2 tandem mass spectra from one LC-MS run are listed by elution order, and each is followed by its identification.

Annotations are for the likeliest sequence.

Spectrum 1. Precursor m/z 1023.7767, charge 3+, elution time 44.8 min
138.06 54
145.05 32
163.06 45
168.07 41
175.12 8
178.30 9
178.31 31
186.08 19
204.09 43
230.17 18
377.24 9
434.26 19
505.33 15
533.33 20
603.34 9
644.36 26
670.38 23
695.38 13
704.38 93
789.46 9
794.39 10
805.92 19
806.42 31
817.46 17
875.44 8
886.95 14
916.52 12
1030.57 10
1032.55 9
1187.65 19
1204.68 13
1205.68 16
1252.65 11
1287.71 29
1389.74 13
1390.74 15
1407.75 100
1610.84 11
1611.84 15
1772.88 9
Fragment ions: 138.06 ox HexNAc fragment | 168.07 ox HexNAc-2H2O | 175.12 y1 | 186.08 ox HexNAc-H2O | 204.09 ox HexNAc | 230.17 tag ion | 377.24 b1 | 434.26 b2 | 505.33 a3 | 533.33 b3 | 670.38 b4 | 704.38 Y1²⁺ | 789.46 a5 | 805.92 Y2²⁺ | 806.42 Y2²⁺ isotope | 817.46 b5 | 886.95 Y3²⁺ | 916.52 b6 | 1030.57 b7 | 1204.68 Y0 | 1205.68 Y0 isotope | 1407.75 Y1 | 1610.84 Y2 | 1611.84 Y2 isotope | 1772.88 Y3
Call: [+229.1629]-FGVHFVN[+1864.6342]R (90%)

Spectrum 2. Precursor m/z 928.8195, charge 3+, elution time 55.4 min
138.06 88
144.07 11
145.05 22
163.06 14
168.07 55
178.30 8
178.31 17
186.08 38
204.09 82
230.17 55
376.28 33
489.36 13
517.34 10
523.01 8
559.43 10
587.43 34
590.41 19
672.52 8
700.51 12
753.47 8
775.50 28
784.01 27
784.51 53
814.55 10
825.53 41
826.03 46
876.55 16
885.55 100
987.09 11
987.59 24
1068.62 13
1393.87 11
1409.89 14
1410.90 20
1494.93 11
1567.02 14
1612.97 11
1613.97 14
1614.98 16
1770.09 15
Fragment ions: 138.06 ox HexNAc fragment | 144.07 ox HexNAc fragment | 168.07 ox HexNAc-2H2O | 186.08 ox HexNAc-H2O | 204.09 ox HexNAc | 230.17 tag ion | 376.28 y1 | 489.36 y2 | 523.01 Y0³⁺ | 559.43 a1 | 587.43 b1 | 590.41 y3 | 672.52 a2 | 700.51 b2 | 753.47 y4 | 784.01 Y0²⁺ | 784.51 Y0²⁺ isotope | 814.55 b3 | 885.55 Y1²⁺ | 987.09 Y2²⁺ | 987.59 Y2²⁺ isotope | 1567.02 Y0 | 1770.09 Y1
Call: [+229.1629]-K[+229.1629]LN[+1216.4229]YTLK[+229.1629] isolated at M+1 (90%)

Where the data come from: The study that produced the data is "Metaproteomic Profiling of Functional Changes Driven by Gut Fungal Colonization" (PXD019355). Sample origin: Mus musculus. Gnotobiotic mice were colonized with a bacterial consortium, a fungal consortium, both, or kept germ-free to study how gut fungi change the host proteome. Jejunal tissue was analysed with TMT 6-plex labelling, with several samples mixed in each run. Proteins were digested with trypsin. MS2 spectra: HCD, acquired on Orbitrap Fusion Lumos.